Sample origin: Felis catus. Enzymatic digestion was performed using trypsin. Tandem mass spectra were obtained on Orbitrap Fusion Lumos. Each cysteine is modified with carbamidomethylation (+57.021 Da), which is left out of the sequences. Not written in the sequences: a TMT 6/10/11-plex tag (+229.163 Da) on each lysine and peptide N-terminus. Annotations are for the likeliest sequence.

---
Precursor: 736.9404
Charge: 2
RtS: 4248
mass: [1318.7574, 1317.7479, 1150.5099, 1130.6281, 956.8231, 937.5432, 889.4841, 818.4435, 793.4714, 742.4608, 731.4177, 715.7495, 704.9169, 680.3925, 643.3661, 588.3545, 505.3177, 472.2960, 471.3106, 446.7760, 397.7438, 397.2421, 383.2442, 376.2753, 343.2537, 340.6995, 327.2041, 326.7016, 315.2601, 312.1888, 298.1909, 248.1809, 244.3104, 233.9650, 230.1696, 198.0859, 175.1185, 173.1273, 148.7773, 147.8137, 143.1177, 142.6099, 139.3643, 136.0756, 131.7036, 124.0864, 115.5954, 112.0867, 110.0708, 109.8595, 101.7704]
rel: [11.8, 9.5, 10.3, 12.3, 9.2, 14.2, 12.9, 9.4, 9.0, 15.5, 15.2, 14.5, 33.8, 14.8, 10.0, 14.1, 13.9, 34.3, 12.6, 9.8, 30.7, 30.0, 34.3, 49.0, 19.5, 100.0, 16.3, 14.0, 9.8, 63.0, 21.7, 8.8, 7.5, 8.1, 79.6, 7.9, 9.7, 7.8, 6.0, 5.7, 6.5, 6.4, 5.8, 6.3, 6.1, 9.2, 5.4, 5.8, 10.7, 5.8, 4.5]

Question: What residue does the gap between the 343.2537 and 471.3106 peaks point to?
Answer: The residue matching the gap of 128.0569 is glutamine (Q), residue mass 128.0586.

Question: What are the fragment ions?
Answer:
y_1	376.2753
y_2	505.3177
y_4	731.4177
y_5	818.4435
y_6	889.4841
y_8	1130.6281
b_1	343.2537
b_2	471.3106
b_5	742.4608
a_1	315.2601
tag ion	230.1696

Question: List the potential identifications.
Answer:
  LQLASPEEK, secure

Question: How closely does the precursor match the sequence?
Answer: The computed m/z is 736.9399; the error is therefore +0.7 ppm.